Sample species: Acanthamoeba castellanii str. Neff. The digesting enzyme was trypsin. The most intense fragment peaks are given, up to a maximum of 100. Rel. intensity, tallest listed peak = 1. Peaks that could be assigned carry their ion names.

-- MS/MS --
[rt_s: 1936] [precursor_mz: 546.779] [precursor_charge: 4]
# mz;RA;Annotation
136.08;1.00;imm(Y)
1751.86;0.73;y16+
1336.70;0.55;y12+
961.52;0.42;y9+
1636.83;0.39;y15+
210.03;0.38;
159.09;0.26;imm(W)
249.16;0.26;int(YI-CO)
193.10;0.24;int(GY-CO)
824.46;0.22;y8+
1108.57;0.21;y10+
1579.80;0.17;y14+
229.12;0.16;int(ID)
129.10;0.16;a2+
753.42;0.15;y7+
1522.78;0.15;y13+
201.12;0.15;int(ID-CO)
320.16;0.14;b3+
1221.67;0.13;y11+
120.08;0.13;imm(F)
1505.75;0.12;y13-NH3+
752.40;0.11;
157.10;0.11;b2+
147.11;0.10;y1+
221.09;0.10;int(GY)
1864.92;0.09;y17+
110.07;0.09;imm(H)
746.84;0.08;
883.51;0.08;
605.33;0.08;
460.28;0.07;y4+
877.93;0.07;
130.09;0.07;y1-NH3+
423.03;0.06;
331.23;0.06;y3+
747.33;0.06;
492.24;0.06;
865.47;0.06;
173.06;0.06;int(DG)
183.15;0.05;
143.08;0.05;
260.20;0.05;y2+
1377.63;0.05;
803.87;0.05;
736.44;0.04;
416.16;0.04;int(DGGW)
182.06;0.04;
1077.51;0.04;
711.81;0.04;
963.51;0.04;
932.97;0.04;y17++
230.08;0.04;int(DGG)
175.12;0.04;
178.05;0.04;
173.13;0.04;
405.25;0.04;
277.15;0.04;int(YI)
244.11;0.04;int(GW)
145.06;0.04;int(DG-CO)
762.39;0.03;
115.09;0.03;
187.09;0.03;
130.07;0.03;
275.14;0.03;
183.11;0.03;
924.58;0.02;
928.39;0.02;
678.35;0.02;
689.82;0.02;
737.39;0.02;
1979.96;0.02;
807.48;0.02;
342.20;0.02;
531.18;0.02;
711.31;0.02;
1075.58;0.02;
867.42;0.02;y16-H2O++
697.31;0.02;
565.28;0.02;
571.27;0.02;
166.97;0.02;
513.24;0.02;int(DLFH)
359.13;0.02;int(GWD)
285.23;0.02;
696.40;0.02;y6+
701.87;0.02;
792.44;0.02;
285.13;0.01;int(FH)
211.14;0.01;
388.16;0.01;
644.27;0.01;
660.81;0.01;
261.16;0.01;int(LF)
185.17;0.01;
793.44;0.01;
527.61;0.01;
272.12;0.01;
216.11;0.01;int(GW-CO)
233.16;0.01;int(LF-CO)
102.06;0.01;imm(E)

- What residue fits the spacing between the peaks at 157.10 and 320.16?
  Observed difference: 163.06. Matching residue: tyrosine (Y). Residue mass: 163.06.

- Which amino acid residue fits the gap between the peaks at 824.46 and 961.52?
  The peaks are 137.06 apart, matching histidine (H) with residue mass 137.06.

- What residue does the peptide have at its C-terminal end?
  Lysine, i.e. K.

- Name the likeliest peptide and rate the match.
  VGYIDGGWDLFHAGHVEALK [99%]

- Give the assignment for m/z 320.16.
  m/z 320.16 is identified as b3+, representing the first 3 residues (VGY), charge 1+.